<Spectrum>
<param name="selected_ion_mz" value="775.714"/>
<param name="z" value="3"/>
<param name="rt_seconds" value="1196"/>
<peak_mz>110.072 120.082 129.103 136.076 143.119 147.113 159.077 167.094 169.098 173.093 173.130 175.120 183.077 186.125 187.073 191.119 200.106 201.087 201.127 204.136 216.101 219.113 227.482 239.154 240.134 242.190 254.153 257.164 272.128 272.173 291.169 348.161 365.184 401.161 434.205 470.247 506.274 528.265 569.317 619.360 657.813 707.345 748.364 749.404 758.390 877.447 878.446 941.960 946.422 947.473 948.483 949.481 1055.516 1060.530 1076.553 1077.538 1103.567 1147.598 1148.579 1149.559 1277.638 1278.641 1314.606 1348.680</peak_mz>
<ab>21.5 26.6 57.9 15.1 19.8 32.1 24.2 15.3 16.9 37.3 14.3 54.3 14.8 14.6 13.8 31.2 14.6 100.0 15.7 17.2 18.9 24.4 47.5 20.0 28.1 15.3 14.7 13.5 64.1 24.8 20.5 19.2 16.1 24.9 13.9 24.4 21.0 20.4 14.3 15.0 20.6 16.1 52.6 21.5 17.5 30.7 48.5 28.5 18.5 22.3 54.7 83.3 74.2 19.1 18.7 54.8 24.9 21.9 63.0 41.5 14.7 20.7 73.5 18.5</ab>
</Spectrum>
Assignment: GEQKPALGMVPTAVH(cam)GFEEDR, very low, 15%; GEQKPALGMVPTAVHGFEED(cam)R, very low, 10%; GEQKPALGMVPTAVHGFE(cam)EDR, very low, 5%; GEQKPALGMVPTAVHGFEE(cam)DR, very low, 5%
Observed mass: 2324.120 Da
Ions assigned for the first candidate: H immonium = 110.072; F immonium = 120.082; a2+ = 159.077; y1+ = 175.120; b2+ = 187.073; b10++ = 506.274; y11++ = 657.813; y12++ = 707.345; y17++ = 941.960; y11+ = 1314.606

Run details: Proteolytic enzyme: trypsin. Instrument used: Q Exactive HF. Fragmentation used: HCD.